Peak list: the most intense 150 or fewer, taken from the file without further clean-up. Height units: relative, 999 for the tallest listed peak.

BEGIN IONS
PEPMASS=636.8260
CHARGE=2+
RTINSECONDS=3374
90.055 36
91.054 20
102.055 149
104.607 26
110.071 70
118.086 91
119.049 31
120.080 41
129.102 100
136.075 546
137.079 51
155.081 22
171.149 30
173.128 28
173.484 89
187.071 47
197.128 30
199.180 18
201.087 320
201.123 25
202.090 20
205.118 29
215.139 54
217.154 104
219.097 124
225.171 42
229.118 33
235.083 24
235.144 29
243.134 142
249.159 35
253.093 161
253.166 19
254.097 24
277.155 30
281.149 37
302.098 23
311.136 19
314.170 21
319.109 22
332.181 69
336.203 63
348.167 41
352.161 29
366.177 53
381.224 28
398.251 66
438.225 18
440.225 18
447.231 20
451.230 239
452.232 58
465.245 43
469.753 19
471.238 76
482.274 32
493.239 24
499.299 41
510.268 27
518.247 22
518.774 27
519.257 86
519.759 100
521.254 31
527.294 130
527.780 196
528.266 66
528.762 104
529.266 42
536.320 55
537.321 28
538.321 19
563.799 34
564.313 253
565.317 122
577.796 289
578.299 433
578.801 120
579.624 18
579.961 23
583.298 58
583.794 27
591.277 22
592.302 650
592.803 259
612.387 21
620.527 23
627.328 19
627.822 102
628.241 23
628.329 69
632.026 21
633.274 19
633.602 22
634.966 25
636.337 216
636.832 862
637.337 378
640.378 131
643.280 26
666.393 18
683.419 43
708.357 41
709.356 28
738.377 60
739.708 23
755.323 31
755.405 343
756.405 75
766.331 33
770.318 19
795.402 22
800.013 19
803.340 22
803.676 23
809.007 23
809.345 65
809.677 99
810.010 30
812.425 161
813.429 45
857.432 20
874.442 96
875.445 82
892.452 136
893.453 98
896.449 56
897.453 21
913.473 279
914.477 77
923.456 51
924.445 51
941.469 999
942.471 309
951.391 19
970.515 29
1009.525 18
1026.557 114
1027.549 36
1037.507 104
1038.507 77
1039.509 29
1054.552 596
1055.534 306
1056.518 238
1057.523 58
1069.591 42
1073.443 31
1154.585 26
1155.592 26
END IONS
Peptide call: RLQELDGELEA [high, 99%]
Mods: none; Molecular formula: C53H89N15O21; Monoisotopic mass: 1271.6357 Da; Explained intensity: 44%; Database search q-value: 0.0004; Observed mass: 1271.637 Da; Order not fixed by the main ion series: R1-Q3
Assigned peaks: 90.055: y1, 102.055: Imm-E, 187.071: int GE, 201.087: y2-H2O, 201.123: int LD-CO, 202.090: y2-H2O iso1, 215.139: int EL-CO, 219.097: y2, 229.118: int LD, 243.134: int EL, 253.166: b2-NH3, 302.098: int DGE, 314.170: y3-H2O, 332.181: y3, 381.224: b3-NH3, 398.251: b3, 471.238: b8^2+, 499.299: a4, 510.268: b4-NH3, 518.247: y5, 518.774: b9-H2O^2+, 527.294: b4, 527.780: b9^2+, 583.298: b10-H2O^2+, 583.794: b10-H2O^2+ iso1, 592.302: b10^2+, 592.803: b10^2+ iso1, 612.387: a5, 627.822: parent-H2O^2+, 628.329: parent-H2O^2+ iso1, 633.274: y6, 640.378: b5, 738.377: b6-NH3, 755.405: b6, 756.405: b6 iso1, 795.402: b7-NH3, 812.425: b7, 813.429: b7 iso1, 913.473: a8, 914.477: a8 iso1, 923.456: b8-H2O, 924.445: b8-NH3, 941.469: b8, 942.471: b8 iso1, 1026.557: a9, 1054.552: b9

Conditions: The sample originates from Homo sapiens. Conditions of this sample: run type: fraction series; strain: SK-N-MC expressing HLA-A*02:01; material: cells; health: Ewing sarcoma; treatment: interferon gamma; dose: 100 IU/mL; time: 24 h; extract: HLA class I peptides (bb7.2 immunoprecipitation); fraction: 8. Protease: none. The measurements used Orbitrap Fusion as the mass spectrometer and HCD for fragmentation.